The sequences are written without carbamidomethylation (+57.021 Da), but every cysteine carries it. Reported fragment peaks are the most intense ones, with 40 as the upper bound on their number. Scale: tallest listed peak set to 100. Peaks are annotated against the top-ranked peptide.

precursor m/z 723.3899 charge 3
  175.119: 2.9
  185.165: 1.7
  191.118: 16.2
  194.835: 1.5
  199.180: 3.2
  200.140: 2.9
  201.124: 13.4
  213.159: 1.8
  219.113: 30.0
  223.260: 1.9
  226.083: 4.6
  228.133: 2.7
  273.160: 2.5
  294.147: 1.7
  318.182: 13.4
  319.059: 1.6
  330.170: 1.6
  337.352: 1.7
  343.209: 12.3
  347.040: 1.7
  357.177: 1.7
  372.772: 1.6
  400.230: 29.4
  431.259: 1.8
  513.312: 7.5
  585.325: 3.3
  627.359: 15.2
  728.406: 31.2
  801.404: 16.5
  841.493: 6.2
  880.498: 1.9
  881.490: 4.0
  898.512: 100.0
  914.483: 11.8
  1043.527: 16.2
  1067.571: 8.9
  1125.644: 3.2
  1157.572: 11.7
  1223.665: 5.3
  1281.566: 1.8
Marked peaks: 175.119 -> y1 +R | 343.209 -> y3 +PA | 400.230 -> y4 +G | 513.312 -> y5 +L | 627.359 -> y6 +N | 728.406 -> y7 +T | 841.493 -> y8 +L | 898.512 -> y9 +G | 1125.644 -> y11 +NI | 330.170 -> b3 +DLT | 801.404 -> b7 | 914.483 -> b8 +L | 1043.527 -> b9 +E | 1157.572 -> b10 +N | 880.498 -> y9-18 | 881.490 -> y9-17 | 201.124 -> a2 | 200.140 -> int. NI-28 | 228.133 -> int. NI | 357.177 -> int. LEN
Proposed sequence: DLTKDDILENIGLTNLGPAR
Certainty: firm, 99%
Next best: none in contention
PTMs: none | Calculated monoisotopic mass: 2167.1485 Da | Precursor error: -0.3 ppm | Share of listed intensity explained: 73% | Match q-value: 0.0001 | Protein match: SUF system FeS cluster assembly protein (nifU, A0A060HJP3) | Organism: Nitrososphaera viennensis | Observed mass: 2167.148 Da

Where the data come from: Taxon: Nitrososphaera viennensis EN76. Conditions of this sample: strain: EN76; material: cells; treatment: copper limitation (TETA chelator); time: 13 days; extract: TRIzol protein extract. Proteins were digested with trypsin. MS instrument: Q Exactive Plus. Note that fragments of known charge are reported as if singly charged.